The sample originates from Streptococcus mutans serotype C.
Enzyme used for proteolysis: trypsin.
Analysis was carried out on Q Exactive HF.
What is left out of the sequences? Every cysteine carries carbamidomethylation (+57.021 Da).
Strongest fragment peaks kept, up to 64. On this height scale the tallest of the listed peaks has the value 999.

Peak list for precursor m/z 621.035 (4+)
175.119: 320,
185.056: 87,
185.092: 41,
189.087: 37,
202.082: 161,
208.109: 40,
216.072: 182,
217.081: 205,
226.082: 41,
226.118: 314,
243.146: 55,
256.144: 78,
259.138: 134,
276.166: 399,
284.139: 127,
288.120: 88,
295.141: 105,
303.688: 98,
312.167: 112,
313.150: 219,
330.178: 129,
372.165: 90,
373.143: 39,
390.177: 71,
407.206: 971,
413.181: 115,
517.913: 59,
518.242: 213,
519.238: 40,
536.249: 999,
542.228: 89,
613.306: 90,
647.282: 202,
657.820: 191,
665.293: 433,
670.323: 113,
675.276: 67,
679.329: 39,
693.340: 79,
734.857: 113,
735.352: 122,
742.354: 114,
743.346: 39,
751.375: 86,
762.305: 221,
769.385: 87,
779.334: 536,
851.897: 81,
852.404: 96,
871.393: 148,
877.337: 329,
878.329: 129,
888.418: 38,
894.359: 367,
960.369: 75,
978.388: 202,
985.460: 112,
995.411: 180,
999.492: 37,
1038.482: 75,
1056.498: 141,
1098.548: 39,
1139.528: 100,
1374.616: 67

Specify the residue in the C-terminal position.
That is arginine (R).

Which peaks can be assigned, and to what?
175.119: y1, 185.056: b2-NH3, 189.087: int. TD-CO, 202.082: b2, 217.081: int. TD, 243.146: int. NK, 256.144: int. PW-CO, 259.138: y2-NH3, 276.166: y2, 284.139: int. PW, 288.120: int. TDA, 312.167: b3-H2O, 313.150: b3-NH3, 330.178: b3, 390.177: y6²⁺, 407.206: y3, 413.181: int. PWE, 518.242: y4-H2O, 536.249: y4, 542.228: int. PWEE, 613.306: b5, 647.282: y5-H2O, 657.820: b11²⁺, 665.293: y5, 670.323: int. PWEEK, 693.340: b12²⁺, 734.857: b13-H2O²⁺, 735.352: b13-NH3²⁺, 742.354: b6, 762.305: y6-NH3, 769.385: int. PWEEKV, 779.334: y6, 851.897: b15²⁺, 852.404: b15²⁺ 13C, 871.393: b7, 877.337: y7-NH3, 894.359: y7, 978.388: y8-NH3, 995.411: y8, 999.492: b8, 1098.548: b9

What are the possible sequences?
SNKPWEEKVTDATTDNEEMTR [confident, 99%]

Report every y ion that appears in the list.
y1, y2, y3, y4, y5, y6, y7 and y8.